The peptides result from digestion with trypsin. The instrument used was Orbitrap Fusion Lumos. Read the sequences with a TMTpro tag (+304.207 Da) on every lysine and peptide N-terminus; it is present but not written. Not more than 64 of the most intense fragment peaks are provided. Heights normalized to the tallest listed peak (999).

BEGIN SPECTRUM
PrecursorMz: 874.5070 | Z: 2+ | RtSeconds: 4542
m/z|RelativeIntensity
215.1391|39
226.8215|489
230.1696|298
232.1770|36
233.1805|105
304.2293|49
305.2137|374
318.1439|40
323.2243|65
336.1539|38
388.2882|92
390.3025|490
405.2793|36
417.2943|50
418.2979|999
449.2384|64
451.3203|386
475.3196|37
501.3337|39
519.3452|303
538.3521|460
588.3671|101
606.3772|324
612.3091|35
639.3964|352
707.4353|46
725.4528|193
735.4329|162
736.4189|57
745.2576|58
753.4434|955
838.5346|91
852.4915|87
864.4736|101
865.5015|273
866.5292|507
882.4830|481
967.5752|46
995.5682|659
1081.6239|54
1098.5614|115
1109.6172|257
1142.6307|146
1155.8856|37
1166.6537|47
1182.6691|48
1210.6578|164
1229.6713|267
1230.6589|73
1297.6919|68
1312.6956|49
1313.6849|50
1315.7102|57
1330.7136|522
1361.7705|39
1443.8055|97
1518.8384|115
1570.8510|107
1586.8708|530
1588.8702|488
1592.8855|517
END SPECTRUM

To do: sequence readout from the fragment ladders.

The uncharged mass of the precursor at m/z 874.5070 (2+) is 1746.999 Da.

We read the y series from the C-terminus, starting from water plus a proton (19.018):
y1 451.3203: +432.3025 = K(+304.21)
y2 538.3521: +87.0318 = S
y3 639.3964: +101.0443 = T
y5 882.4830: +243.0866 = possibly D + Q, or E + N, or G + W (order not shown)
y7 1142.6307: +260.1477 = possibly F + L/I (order not shown)
y8 1229.6713: +87.0406 = S
y9 1330.7136: +101.0423 = T
How far from the last y ion to MH+? 417.29 = L/I with the terminal +304.21

b-ion series, N-terminus onward, starting at 1.007 (a proton):
b1 418.2979: +417.2906 = L/I with the terminal +304.21
b2 519.3452: +101.0473 = T
b3 606.3772: +87.0320 = S
b4 753.4434: +147.0662 = F
b5 866.5292: +113.0858 = L/I
b6 995.5682: +129.0390 = E
b7 1109.6172: +114.0490 = N
b8 1210.6578: +101.0406 = T
b9 1297.6919: +87.0341 = S
Beyond the last b ion, up to the whole peptide (MH+, less water): 432.30 = K(+304.21)

The peptide that matches is ITSFIENTSK, with a calculated mass of 1747.001 Da. The mass differences alone cannot distinguish L from I.

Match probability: 0.99
Fragment matches:
451.3203,y(1)
538.3521,y(2)
639.3964,y(3)
882.4830,y(5)
1142.6307,y(7)
1229.6713,y(8)
1330.7136,y(9)
418.2979,b(1)
519.3452,b(2)
606.3772,b(3)
753.4434,b(4)
866.5292,b(5)
995.5682,b(6)
1109.6172,b(7)
1210.6578,b(8)
1297.6919,b(9)
736.4189,y(4)-NH3
864.4736,y(5)-H2O
1312.6956,y(9)-H2O
1313.6849,y(9)-NH3
501.3337,b(2)-H2O
588.3671,b(3)-H2O
735.4329,b(4)-H2O
390.3025,a(1)
725.4528,a(4)
838.5346,a(5)
967.5752,a(6)
1081.6239,a(7)
1182.6691,a(8)
865.5015,prec-H2O^2
318.1439,int(TSF-H2O)
336.1539,int(TSF)
449.2384,int(TSFI)
305.2137,intact tag